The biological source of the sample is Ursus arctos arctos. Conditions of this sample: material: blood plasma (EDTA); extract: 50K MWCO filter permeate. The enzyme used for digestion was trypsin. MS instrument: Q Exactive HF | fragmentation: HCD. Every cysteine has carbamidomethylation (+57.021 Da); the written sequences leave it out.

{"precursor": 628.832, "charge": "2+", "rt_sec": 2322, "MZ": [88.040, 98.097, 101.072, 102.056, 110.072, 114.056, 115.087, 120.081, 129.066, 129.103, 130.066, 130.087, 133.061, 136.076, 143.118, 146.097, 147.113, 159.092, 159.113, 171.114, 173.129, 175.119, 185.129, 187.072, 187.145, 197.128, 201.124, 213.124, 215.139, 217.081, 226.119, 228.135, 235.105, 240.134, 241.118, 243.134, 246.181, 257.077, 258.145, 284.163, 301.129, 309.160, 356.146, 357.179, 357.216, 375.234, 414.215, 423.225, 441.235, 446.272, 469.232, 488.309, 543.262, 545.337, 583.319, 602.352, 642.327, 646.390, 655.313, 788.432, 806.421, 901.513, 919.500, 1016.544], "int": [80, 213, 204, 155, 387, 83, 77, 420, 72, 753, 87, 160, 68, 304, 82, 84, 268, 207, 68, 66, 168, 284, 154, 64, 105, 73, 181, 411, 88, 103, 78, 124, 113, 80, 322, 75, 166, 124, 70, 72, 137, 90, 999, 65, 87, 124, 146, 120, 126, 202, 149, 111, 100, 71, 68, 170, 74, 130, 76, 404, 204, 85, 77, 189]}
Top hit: [+26.0157]-VDDIWNLEVK
Reliability: strong
Calculated mass: 1255.6449 Da; Intensity explained: 50%; Bonds covered: 7 of 9; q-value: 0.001; Observed mass: 1255.649 Da; Order not fixed by the main ion series: V1-D2, L7-E8
Marked peaks: imm(D) = 88.040, a1 = 98.097, imm(E) = 102.056, y1-H2O = 129.103, y1-NH3 = 130.087, y1 = 147.113, imm(W) = 159.092, a2 = 213.124, b2 = 241.118, y2 = 246.181, b3 = 356.146, internal-NLE = 357.179, y3-H2O = 357.216, internal-IWN = 414.215, a4 = 441.235, b4 = 469.232, y4 = 488.309, y5 = 602.352, b5 = 655.313, y6 = 788.432, y7 = 901.513, y8 = 1016.544